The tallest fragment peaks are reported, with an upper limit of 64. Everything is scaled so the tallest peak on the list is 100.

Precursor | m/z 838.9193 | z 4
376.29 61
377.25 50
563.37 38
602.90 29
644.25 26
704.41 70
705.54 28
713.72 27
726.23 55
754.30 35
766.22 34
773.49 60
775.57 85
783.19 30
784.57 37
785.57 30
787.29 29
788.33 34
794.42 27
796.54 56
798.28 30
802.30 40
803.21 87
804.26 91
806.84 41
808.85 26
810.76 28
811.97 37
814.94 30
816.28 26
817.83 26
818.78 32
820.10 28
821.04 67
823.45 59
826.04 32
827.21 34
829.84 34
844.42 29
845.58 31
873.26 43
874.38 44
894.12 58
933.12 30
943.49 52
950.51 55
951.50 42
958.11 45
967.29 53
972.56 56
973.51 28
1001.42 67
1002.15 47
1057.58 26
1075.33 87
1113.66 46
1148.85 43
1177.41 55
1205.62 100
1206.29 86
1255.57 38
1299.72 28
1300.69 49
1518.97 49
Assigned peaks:
m/z 845.58: y6
m/z 808.85: y12^2+
m/z 894.12: y14^2+ +IG
m/z 958.11: y15^2+ +Q
m/z 1001.42: y16^2+ +S
m/z 1075.33: y17^2+ +F
m/z 1148.85: y18^2+ +F
m/z 766.22: y18^3+
m/z 1205.62: y20^2+ +GG
m/z 804.26: y20^3+
m/z 1255.57: y21^2+ +V
m/z 644.25: b4
m/z 773.49: b5 +E
m/z 844.42: b6 +A
m/z 943.49: b7 +V
m/z 1057.58: b9 +GG
m/z 602.90: b10^2+ +F
m/z 933.12: b16^2+
m/z 816.28: a6
Candidate peptides: {"[TMT6plex]-QDGNEAVGGFFSQIGQLYMVHHLWAYR": "fairly high, 90%"}
Mods: a TMT 6/10/11-plex tag on the N-terminus | Error: +0.9 ppm | Bond coverage: 12 of 26 | Taxon: Homo sapiens | Precursor neutral mass: 3351.648 Da | Order not shown by the fragments: Q1-N4, I14-G15, L17-H21, H22-R27

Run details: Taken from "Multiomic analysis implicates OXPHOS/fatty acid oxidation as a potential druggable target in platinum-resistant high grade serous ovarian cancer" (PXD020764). Source species: Homo sapiens. Protein digestion was performed with trypsin. Instrument: Orbitrap Fusion; fragmentation: CID. Low-resolution MS/MS; allow 0.5 m/z on fragment masses.